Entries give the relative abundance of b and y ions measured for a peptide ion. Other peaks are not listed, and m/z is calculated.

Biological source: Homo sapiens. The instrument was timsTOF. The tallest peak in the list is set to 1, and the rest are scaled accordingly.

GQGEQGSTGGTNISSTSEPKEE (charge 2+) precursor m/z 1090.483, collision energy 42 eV
405.198   0.60 "y3"
500.210   0.61 "b5"
502.251   0.86 "y4"
557.231   0.55 "b6"
631.293   0.43 "y5"
745.311   1.00 "b8"
802.333   0.38 "b9"
819.373   0.49 "y7"
906.405   0.30 "y8"
993.437   0.30 "y9"
1074.445   0.46 "b12"
1106.521   0.68 "y10"
1187.529   0.46 "b13"
1549.672   0.38 "b17"

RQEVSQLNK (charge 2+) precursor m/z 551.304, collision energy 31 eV
261.156   0.15 "y2"
285.167   0.09 "b2"
374.240   0.18 "y3"
414.210   0.30 "b3"
502.298   0.29 "y4"
513.278   0.16 "b4"
589.330   0.24 "y5"
600.310   0.14 "b5"
728.369   1.00 "b6"
841.453   0.42 "b7"
955.496   0.16 "b8"

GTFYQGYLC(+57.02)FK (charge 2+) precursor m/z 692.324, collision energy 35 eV
294.181   0.46 "y2"
306.145   0.63 "b3"
454.212   0.18 "y3"
469.208   0.21 "b4"
567.296   1.00 "y4"
597.267   0.57 "b5"
730.359   0.50 "y5"
787.381   0.77 "y6"
817.352   0.28 "b7"
915.439   0.73 "y7"
1078.503   0.38 "y8"
1225.571   0.36 "y9"

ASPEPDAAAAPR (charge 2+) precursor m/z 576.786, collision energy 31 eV
343.209   0.43 "y3"
414.246   0.37 "y4"
482.225   0.40 "b5"
485.283   0.16 "y5"
556.320   0.52 "y6"
671.347   0.24 "y7"
768.400   1.00 "y8"
881.400   0.20 "b10"
897.442   0.22 "y9"
994.495   0.24 "y10"
1081.527   0.24 "y11"

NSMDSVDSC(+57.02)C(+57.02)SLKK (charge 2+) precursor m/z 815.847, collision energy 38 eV
448.150   0.47 "b4"
475.324   0.57 "y4"
535.182   0.24 "b5"
749.277   0.37 "b7"
795.385   0.34 "y6"
882.417   1.00 "y7"
997.444   0.47 "y8"
1298.572   0.33 "y11"
1429.612   0.23 "y12"

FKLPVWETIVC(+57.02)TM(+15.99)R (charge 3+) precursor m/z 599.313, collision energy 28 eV
386.231   1.00 "b6^2"
389.255   0.52 "b3"
423.202   0.40 "y3"
450.753   0.93 "b7^2"
501.276   0.43 "b8^2"
583.233   0.77 "y4"
585.376   0.69 "b5"
682.301   0.90 "y5"
771.455   0.51 "b6"
795.385   0.80 "y6"
896.433   0.56 "y7"
900.498   0.54 "b7"
1001.545   0.57 "b8"
1025.475   0.32 "y8"
1114.630   0.45 "b9"

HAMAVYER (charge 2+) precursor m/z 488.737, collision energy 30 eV
209.103   0.20 "b2"
304.162   0.14 "y2"
340.144   0.07 "b3"
411.181   0.09 "b4"
467.225   0.11 "y3"
510.249   0.25 "b5"
566.293   0.09 "y4"
637.330   0.37 "y5"
673.313   0.09 "b6"
768.371   0.79 "y6"
802.355   0.09 "b7"
839.408   1.00 "y7"

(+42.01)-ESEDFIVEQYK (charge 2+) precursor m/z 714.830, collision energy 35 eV
259.092   0.30 "b2"
310.176   0.53 "y2"
388.135   0.18 "b3"
438.235   0.77 "y3"
503.162   0.32 "b4"
567.277   0.75 "y4"
650.230   0.34 "b5"
666.346   1.00 "y5"
763.314   0.19 "b6"
779.430   0.92 "y6"
862.383   0.33 "b7"
926.498   0.75 "y7"
991.425   0.30 "b8"
1041.525   0.32 "y8"
1170.568   0.33 "y9"
1257.600   0.15 "y10"

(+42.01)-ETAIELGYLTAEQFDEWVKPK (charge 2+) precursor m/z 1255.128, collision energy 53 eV
244.166   0.46 "y2"
471.329   0.46 "y4"
586.272   1.00 "b5"
657.408   0.27 "y5"
699.356   0.64 "b6"
756.377   0.51 "b7"
786.451   0.44 "y6"
919.441   0.20 "b8"
1176.605   0.78 "y9"
1477.732   0.33 "y12"